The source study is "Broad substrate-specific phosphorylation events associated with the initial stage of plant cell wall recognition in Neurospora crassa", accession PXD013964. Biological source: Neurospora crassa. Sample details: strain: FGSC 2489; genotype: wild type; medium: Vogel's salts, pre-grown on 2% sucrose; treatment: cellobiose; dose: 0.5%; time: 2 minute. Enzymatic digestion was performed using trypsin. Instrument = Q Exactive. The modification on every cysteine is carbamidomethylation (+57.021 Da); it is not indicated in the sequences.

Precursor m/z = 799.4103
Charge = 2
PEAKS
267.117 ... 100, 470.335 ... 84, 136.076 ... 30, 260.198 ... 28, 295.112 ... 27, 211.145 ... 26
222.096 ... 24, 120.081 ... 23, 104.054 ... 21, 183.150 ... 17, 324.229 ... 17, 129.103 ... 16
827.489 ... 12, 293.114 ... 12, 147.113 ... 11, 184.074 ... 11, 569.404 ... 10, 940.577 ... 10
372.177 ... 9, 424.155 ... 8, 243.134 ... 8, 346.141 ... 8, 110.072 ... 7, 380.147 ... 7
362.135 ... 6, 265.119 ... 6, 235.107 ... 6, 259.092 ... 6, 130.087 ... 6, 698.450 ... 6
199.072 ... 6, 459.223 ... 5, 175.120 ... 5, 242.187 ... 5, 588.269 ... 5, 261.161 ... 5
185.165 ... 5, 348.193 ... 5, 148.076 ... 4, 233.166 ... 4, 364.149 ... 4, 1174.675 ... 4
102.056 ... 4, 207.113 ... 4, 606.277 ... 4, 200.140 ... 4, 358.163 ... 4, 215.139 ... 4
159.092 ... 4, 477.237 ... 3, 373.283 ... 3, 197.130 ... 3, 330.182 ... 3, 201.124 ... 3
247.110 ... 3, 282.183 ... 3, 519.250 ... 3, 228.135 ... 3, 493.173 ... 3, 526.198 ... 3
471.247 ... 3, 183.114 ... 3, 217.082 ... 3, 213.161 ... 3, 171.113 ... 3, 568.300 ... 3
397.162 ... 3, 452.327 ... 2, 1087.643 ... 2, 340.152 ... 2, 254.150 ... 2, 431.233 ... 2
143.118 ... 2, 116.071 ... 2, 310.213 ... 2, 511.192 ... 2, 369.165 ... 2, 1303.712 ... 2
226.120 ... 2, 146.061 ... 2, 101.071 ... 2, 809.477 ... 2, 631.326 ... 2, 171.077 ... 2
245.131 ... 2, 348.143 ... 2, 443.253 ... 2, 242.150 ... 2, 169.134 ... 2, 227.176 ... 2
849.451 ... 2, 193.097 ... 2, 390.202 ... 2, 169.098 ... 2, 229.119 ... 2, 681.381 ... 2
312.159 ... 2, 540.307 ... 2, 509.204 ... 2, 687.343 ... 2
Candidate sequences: {"MYESFLEEVPILK": "secure, 99%"}
Elemental formula: C75H116N14O22S | Precursor mass error: -3.1 ppm | Intensity explained: 81% | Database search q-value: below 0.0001 | Source protein: cAMP-dependent protein kinase regulatory subunit (mcb, Q01386) | Position in protein: 251-263 | Species: Neurospora crassa | Precursor neutral mass: 1596.806 Da | Residues the ladder does not order: M1-Y2
Assignments:
Imm-E 102.056
Imm-M 104.054
Imm-F 120.081
y1-H2O+ 129.103
y1-NH3+ 130.087
Imm-Y 136.076
y1+ 147.113
int. VP-CO 169.134
int. PI-CO 183.150
int. VP 197.130
int. ES-H2O 199.072
int. EV-CO 201.124
int. SF-CO 207.113
int. PI 211.145
int. LE-CO 215.139
int. ES 217.082
int. IL 227.176
int. EV 229.119
int. FL-CO 233.166
int. SF 235.107
y2-H2O+ 242.187
int. LE 243.134
int. EE 259.092
y2+ 260.198
int. FL 261.161
int. YE-CO 265.119
a2+ 267.117
int. YE 293.114
b2+ 295.112
int. VPI 310.213
int. PIL 324.229
int. SFL-H2O 330.182
int. EEV-H2O 340.152
int. ESF-H2O 346.141
int. SFL 348.193
int. EEV 358.163
int. YES-H2O 362.135
int. ESF 364.149
int. LEE 372.177
y3+ 373.283
int. YES 380.147
int. FLE 390.202
b3+ 424.155
y4-H2O+ 452.327
y4+ 470.335
int. LEEV 471.247
int. ESFL 477.237
b4-H2O+ 493.173
b4+ 511.192
int. FLEE 519.250
y5+ 569.404
y6+ 698.450
y7-H2O+ 809.477
y7+ 827.489
y8+ 940.577
y9+ 1087.643
y10+ 1174.675
y11+ 1303.712